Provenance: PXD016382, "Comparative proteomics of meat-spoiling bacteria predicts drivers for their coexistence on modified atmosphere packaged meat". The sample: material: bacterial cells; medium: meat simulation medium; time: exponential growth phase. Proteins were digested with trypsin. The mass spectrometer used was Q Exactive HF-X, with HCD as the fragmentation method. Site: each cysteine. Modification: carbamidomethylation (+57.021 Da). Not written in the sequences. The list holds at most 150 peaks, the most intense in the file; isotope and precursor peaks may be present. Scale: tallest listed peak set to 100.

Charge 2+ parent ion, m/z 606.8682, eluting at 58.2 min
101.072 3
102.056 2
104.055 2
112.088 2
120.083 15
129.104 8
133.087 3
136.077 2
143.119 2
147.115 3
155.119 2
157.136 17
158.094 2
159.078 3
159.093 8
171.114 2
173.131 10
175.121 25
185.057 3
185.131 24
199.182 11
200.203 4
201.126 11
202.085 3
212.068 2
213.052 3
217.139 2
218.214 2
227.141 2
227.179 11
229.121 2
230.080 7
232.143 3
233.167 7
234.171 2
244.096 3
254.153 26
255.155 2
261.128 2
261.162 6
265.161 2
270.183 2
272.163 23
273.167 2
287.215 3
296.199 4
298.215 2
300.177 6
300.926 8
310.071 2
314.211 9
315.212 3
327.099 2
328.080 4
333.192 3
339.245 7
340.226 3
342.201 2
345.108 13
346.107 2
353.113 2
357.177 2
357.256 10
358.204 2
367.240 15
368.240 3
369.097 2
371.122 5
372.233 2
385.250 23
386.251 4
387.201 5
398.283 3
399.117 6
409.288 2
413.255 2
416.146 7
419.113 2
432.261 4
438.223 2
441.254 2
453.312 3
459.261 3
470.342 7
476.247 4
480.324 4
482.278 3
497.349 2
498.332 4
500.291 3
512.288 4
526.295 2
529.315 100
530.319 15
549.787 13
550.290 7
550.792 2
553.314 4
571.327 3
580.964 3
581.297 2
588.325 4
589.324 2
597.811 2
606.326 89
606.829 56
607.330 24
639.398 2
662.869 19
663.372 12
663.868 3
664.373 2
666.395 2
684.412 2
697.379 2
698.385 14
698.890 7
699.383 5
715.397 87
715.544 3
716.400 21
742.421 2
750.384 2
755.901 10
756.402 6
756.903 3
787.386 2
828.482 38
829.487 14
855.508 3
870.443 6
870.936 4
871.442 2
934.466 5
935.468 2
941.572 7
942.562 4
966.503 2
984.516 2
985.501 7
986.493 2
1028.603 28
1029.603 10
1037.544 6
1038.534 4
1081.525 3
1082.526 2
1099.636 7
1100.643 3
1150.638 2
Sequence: IASLLWPVTGR 0.99
PTMs: none
Elemental formula: C57H93N15O14
Precursor mass error: +15.8 ppm
From protein: Alkaline phosphatase family protein (RAK27_01535, A0AAW9JXA8)
Protein positions: 105-115
Organism: Carnobacterium maltaromaticum
Observed mass: 1211.722 Da
Identified fragments: [(529.32, "y5"), (715.40, "y6"), (828.48, "y7"), (1028.60, "y9"), (254.15, "b3-H2O"), (175.12, "y1"), (185.13, "b2"), (385.25, "b4"), (272.16, "b3"), (716.40, "y6 iso1"), (157.14, "a2"), (530.32, "y5 iso1"), (367.24, "b4-H2O"), (829.49, "y7 iso1"), (227.18, "LL internal"), (199.18, "LL-CO internal"), (201.13, "SL internal"), (1029.60, "y9 iso1"), (357.26, "a4"), (173.13, "SL-CO internal"), (314.21, "SLL internal"), (159.09, "imm. W"), (1099.64, "y10"), (941.57, "y8"), (470.34, "a5"), (300.18, "LW internal"), (512.29, "y5-NH3"), (432.26, "y4"), (498.33, "b5"), (480.32, "b5-H2O"), (296.20, "SLL-H2O internal"), (386.25, "b4 iso1"), (333.19, "y3"), (159.08, "AS internal"), (232.14, "y2"), (368.24, "b4-H2O iso1"), (315.21, "SLL internal iso1"), (1100.64, "y10 iso1"), (500.29, "SLLW internal"), (112.09, "imm. R-NH3"), (684.41, "b6"), (697.38, "y6-H2O"), (273.17, "b3 iso1"), (358.20, "y6^2"), (255.16, "b3-H2O iso1"), (265.16, "y5^2"), (158.09, "y1-NH3")]